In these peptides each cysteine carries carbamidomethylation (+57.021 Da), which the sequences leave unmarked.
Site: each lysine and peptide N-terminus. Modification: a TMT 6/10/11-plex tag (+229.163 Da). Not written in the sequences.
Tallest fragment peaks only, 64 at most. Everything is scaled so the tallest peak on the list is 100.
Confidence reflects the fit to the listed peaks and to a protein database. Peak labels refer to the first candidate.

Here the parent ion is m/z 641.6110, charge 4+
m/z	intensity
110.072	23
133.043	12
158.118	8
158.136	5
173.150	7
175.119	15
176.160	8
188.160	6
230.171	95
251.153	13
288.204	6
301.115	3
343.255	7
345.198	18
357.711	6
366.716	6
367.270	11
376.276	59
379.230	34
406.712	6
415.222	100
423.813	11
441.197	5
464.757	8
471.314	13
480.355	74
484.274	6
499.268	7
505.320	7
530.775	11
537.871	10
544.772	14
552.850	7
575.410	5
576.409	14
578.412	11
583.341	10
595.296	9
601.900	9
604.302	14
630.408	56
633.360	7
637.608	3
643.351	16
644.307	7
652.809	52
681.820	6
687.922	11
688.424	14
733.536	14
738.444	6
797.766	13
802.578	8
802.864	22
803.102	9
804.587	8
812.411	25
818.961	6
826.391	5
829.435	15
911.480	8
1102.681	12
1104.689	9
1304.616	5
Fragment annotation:
- 133.043: imm. C(cam)
- 230.171: intact tag
- 251.153: b2^2
- 301.115: int(N[+0.9840]GQ)
- 345.198: b1
- 357.711: b4^2
- 367.270: y2^2
- 376.276: y1
- 406.712: b5-NH3^2
- 415.222: b5^2
- 423.813: y3^2
- 464.757: b6^2
- 480.355: y4^2
- 484.274: b2-NH3
- 537.871: y5^2
- 544.772: b7^2
- 583.341: b3-NH3
- 595.296: b8^2
- 601.900: y6^2
- 630.408: y7^2
- 652.809: b9^2
- 687.922: y8^2
- 688.424: y8^2 iso1
- 733.536: y2
- 738.444: y9^2
- 802.864: b12^2
- 812.411: b5-NH3
- 829.435: b5
- 911.480: b6-NH3
- 1304.616: b9
Candidate: DRVNDVCTN[+0.9840]GQDLIKK, probability 0.99
Formula: C100[13C]12H190N27[15N]3O35S; Precursor error: +4.1 ppm; Intensity explained: 68%; Bonds covered: 14 of 15; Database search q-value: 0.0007; Taxon: Mus musculus; Neutral mass: 2562.415 Da; Order not shown by the fragments: V3-N4

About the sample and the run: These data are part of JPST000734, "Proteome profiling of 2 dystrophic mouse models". Taxon: Mus musculus. The sample: strain: C57BL/6 background; material: tibialis anterior muscle; health: mixed: healthy and Duchenne muscular dystrophy models; multiplexed genotypes: wild type, mdx, mdx52 (3 mice each); fraction: IEF fraction 41. The proteins underwent trypsin digestion. Fragmentation: HCD; instrument: Q Exactive.